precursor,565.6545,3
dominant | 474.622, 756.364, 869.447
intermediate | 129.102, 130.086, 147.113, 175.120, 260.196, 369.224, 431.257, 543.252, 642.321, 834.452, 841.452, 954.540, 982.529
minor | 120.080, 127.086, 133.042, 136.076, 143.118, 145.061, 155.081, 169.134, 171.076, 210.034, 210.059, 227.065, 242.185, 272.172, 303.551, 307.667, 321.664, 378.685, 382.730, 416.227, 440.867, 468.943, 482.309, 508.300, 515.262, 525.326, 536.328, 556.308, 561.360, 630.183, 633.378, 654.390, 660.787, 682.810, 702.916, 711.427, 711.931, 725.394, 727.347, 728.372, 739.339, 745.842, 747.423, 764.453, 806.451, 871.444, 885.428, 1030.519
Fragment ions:
ion	m/z
y1 +R	175.120
y2 +P	272.172
y4 +PR	525.326
y7 +PAA	764.453
y7(2+)	382.730
y8(2+) +P	431.257
y10(2+) +PL	536.328
y13(2+) +PPR	711.427
y13(3+)	474.622
b2 +SG	145.061
b8	834.452
y4-NH3	508.300
y7-NH3	747.423
y12-NH3(2+)	654.390
y13-NH3(2+)	702.916
a8	806.451
y13(2+) isotope	711.931
Best match: SGEPPRPLPPAAPRPR (0.90)
Modifications: none | Calculated monoisotopic mass: 1693.9376 Da | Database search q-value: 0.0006 | Observed mass: 1693.942 Da
Another precursor seems to contribute: REQEVNILK (2+, m/z 564.82): y1 147.113, y2 260.196, b4 543.252, b5 642.321, b6 756.364, b7 869.447, b8 982.529

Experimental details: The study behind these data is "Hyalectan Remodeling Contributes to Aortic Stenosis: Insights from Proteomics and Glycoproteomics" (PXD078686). Organism(s): Homo sapiens. Experimental condition: material: aortic valve leaflet; extract: 4 M guanidine hydrochloride extract (core matrisome), deglycosylated. The peptides result from digestion with trypsin. Run on Q Exactive HF, fragmented with HCD.